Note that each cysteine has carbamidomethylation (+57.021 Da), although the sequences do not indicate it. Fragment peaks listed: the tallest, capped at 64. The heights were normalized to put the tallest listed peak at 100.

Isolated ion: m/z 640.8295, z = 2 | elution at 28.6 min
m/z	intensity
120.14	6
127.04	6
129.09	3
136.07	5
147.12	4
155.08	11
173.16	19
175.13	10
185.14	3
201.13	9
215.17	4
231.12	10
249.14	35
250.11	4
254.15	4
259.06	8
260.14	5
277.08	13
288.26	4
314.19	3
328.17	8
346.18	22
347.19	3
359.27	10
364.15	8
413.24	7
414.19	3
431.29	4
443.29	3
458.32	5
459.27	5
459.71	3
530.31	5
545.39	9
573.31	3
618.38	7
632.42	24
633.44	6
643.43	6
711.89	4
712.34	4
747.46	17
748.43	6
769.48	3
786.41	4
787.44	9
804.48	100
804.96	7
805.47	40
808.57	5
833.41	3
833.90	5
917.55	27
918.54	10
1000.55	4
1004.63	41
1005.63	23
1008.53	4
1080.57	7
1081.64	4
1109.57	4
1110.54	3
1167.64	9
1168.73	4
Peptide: EFSLGDSSVALR
Certainty: 99%
Modified residues: none | Error: +2.8 ppm | Matched intensity: 61% | Backbone bonds with an ion: 10 of 11 | Source protein: Isopropylmalate/isohomocitrate dehydrogenase (Nmar_1069, A9A4I7) | Order not fixed by the main ion series: E1-F2
Annotation:
804.48: y8
1004.63: y10
249.14: a2
917.55: y9
632.42: y6
1005.63: y10 13C
346.18: b3-18
747.46: y7
277.08: b2
918.54: y9 13C
175.13: y1
359.27: y3
545.39: y5
787.44: y8-17
259.06: b2-18
364.15: b3
633.44: y6 13C
748.43: y7 13C
120.14: F immonium
458.32: y4
786.41: y8-18
288.26: y2

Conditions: Sampled organism(s): Nitrosopumilus maritimus SCM1. Cleavage enzyme: trypsin. The data come from Orbitrap Fusion. Expect fragment mass errors of up to 0.5 m/z.